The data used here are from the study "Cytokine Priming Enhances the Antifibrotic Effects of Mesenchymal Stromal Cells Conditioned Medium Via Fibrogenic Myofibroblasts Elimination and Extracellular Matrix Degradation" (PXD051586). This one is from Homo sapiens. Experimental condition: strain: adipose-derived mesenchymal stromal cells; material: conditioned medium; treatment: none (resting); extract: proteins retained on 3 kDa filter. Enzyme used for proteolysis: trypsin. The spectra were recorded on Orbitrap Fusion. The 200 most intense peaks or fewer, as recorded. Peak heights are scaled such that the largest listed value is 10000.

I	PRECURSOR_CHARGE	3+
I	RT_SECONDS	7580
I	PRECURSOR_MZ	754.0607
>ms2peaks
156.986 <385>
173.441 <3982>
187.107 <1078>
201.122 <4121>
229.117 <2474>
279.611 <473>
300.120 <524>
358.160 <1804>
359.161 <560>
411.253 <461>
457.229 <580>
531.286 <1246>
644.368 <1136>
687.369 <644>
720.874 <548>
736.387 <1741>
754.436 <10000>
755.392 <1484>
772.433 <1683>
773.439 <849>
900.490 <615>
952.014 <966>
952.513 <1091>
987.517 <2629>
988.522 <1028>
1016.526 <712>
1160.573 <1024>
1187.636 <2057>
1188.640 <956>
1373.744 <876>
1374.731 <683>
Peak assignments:
| m/z | ion |
|---|---|
| 531.286 | y4 |
| 644.368 | y5 |
| 772.433 | y6 |
| 900.490 | y7 |
| 987.517 | y8 |
| 1187.636 | y10 |
| 1373.744 | y11 |
| 687.369 | y11++ |
| 952.014 | y16++ |
| 1016.526 | y17++ |
| 229.117 | b2 |
| 358.160 | b3 |
| 457.229 | b4 |
| 1160.573 | b10 |
| 201.122 | a2 |
| 359.161 | b3 M+1 |
| 773.439 | y6 M+1 |
| 952.513 | y16++ M+1 |
| 988.522 | y8 M+1 |
| 1188.640 | y10 M+1 |
Potential peptides:
* DLEVDTTLK[Carboxymethyl]SLSQQIENIR 0.75
Observed mass: 2259.160 Da